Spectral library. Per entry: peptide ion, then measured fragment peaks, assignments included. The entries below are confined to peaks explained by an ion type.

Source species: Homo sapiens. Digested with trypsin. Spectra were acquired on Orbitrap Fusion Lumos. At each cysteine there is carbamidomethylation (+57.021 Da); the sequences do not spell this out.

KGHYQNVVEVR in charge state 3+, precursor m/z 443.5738
[101.071,385] (Imm-Q), [110.072,982] (Imm-H), [136.076,356] (Imm-Y), [175.119,272] (y_1), [274.188,599] (y_2),
[356.164,317] (b_6-17^2), [403.232,531] (y_3), [502.299,999] (y_4), [715.412,206] (y_6), [728.347,196] (b_6)
Est. probability: 99%

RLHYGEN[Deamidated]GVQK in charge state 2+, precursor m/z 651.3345
[101.072,252] (Imm-Q), [129.103,415] (y_1-18), [130.087,206] (y_1-17), [147.114,400] (y_1), [257.162,406] (y_2-18),
[258.146,715] (y_2-17), [275.173,427] (y_2), [407.253,251] (b_3), [431.263,519] (y_4), [464.722,544] (b_8^2),
[514.255,275] (b_9^2), [546.292,209] (y_5), [570.318,191] (b_4), [578.285,436] (b_10^2), [642.333,648] (precursor-18^2),
[642.825,668] (precursor-17^2), [756.383,470] (b_6), [871.410,935] (b_7), [895.423,121] (y_8), [928.434,478] (b_8),
[999.509,721] (a_9), [1027.504,999] (b_9), [1127.568,181] (a_10), [1155.562,473] (b_10)
Est. probability: 99%